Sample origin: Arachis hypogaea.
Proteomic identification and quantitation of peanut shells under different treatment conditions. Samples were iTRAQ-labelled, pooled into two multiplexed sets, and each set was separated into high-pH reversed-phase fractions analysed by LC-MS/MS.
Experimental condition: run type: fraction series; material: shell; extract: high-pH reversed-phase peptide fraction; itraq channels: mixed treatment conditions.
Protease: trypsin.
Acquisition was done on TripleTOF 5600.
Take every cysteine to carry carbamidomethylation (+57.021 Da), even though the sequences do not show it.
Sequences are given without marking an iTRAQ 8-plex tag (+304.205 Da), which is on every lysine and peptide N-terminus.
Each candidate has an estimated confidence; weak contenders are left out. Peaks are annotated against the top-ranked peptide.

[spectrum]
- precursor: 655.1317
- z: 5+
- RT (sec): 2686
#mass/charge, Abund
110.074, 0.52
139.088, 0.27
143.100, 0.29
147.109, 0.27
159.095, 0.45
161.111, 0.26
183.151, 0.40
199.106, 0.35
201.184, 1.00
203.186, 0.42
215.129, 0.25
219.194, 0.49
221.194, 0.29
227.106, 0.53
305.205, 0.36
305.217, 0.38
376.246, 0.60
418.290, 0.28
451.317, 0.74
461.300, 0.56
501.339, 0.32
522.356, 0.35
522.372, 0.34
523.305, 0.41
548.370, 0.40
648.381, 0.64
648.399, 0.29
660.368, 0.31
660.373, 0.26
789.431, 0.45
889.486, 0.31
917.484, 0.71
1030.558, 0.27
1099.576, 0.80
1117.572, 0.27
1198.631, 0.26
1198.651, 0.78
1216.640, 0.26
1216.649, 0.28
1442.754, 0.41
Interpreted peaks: {"y1 +K": 451.317, "y2 +A": 522.356, "b1 +A": 376.246, "b3 +FH": 660.373, "b4 +E": 789.431, "b5 +Q": 917.484, "b6 +L": 1030.558, "b8 +SV": 1216.649, "b10 +PE": 1442.754, "b7-H2O": 1099.576, "b8-H2O": 1198.651, "a5": 889.486, "immonium H": 110.074}
Candidates, best first:
#1 AFHEQLSVPEITSAVFEPSNMMAK	highly likely
Molecular formula: C132[13C]14H231N35[15N]2O43S2 | Mass error: -20.1 ppm | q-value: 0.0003 | Precursor neutral mass: 3270.622 Da | Order taken from the database: F2-H3, S7-V8, P9-E10, I11-M22